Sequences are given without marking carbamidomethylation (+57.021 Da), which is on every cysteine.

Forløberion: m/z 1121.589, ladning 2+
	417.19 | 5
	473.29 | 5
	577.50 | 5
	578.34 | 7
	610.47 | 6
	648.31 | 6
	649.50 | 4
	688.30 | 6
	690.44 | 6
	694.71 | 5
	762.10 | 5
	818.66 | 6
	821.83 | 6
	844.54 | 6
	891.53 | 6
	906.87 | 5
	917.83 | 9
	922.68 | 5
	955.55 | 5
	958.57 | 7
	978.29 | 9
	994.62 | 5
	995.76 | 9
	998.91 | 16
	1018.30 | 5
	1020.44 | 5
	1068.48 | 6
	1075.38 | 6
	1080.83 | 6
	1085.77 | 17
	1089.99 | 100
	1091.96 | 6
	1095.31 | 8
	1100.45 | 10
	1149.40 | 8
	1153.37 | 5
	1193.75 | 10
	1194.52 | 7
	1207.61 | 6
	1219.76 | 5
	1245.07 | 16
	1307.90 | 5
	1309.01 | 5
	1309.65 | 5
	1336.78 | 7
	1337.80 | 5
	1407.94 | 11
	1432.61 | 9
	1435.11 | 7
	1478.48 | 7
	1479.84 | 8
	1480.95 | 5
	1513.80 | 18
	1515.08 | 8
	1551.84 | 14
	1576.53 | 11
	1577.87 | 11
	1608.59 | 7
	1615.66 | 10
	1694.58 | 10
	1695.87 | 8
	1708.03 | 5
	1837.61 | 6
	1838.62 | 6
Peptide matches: {"GYTLLSEGIDEM(+15.99)VGIIYKPK": "90%"}
Calculated monoisotopic mass: 2241.1603 Da | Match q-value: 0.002
Peak labels:
417.19  b4-H2O+
648.31  y5+
818.66  y7+
1193.75  y10+
1576.53  b15-H2O+
1694.58  y15+

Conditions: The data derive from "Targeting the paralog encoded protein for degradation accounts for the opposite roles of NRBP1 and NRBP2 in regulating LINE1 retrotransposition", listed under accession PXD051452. The material is from Homo sapiens. Conditions of this sample: strain: MCF-7; material: cells; extract: immunoprecipitate, in-gel trypsin digest. Proteins were digested with trypsin. MS2 resolution: low (0.5 m/z tolerance).